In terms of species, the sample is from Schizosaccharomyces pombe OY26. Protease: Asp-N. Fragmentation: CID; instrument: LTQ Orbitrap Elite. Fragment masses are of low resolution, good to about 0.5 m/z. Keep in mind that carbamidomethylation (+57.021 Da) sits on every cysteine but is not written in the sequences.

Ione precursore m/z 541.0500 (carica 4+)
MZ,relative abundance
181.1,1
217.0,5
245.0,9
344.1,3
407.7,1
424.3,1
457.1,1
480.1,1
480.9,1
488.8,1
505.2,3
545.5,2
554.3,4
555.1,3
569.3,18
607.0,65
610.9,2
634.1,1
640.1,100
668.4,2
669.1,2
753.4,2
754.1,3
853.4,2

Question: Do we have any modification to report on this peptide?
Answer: Nope.

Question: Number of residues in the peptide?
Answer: 20 residues long.

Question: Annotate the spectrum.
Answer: 554.3 y10²⁺, 668.4 y12²⁺, 753.4 y14²⁺, 569.3 y16³⁺, 607.0 y17³⁺, 640.1 y18³⁺, 245.0 b2, 344.1 b3

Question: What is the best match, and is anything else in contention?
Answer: {"DEVIAKGLDIMESTLKALSK": 0.99}